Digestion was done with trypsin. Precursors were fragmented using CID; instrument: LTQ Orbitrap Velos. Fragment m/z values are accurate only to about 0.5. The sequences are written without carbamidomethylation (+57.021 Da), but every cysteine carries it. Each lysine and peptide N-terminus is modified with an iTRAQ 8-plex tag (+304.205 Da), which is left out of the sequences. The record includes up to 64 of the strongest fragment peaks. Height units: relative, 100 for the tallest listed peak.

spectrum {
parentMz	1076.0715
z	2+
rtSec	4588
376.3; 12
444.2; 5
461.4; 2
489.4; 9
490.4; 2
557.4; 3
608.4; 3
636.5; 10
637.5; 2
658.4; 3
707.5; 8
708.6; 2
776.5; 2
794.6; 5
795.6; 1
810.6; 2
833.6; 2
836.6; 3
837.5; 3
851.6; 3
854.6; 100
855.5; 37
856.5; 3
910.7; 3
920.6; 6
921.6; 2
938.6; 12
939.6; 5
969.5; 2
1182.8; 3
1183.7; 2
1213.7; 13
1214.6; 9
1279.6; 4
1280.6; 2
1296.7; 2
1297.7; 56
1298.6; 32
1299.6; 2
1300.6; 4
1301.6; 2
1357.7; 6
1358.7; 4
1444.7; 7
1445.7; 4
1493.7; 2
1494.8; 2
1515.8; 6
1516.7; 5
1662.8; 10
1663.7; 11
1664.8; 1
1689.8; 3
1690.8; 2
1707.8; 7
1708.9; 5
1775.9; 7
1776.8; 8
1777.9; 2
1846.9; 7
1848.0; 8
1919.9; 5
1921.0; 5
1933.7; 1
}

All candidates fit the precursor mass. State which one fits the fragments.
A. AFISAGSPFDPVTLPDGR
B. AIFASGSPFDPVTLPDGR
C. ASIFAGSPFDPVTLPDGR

B (AIFASGSPFDPVTLPDGR). b and y ions that find a matching peak: 20 for A, 24 for B and 18 for C.

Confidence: 0.99
Ion assignments: b1+ at 376.3; y4+ at 444.2; a2+ at 461.4; b2+ at 489.4; b2+ isotope at 490.4; y5+ at 557.4; a3+ at 608.4; b3+ at 636.5; b3+ isotope at 637.5; y6+ at 658.4; b4+ at 707.5; b4+ isotope at 708.6; b5-H2O+ at 776.5; b5+ at 794.6; b5+ isotope at 795.6; b6-H2O+ at 833.6; y8-H2O+ at 836.6; b6+ at 851.6; y8+ at 854.6; y8+ isotope at 855.5; a7+ at 910.7; b7-H2O+ at 920.6; b7-H2O+ isotope at 921.6; b7+ at 938.6; b7+ isotope at 939.6; y9+ at 969.5; b9+ at 1182.8; b9+ isotope at 1183.7; y11+ at 1213.7; y11+ isotope at 1214.6; b10-H2O+ at 1279.6; b10+ at 1297.7; b10+ isotope at 1298.6; y12+ at 1300.6; y12+ isotope at 1301.6; y13+ at 1357.7; y13+ isotope at 1358.7; y14+ at 1444.7; y14+ isotope at 1445.7; b12+ at 1493.7; b12+ isotope at 1494.8; y15+ at 1515.8; y15+ isotope at 1516.7; y16+ at 1662.8; y16+ isotope at 1663.7; b14+ at 1707.8; b14+ isotope at 1708.9; y17+ at 1775.9; y17+ isotope at 1776.8; b16+ at 1919.9; b16+ isotope at 1921.0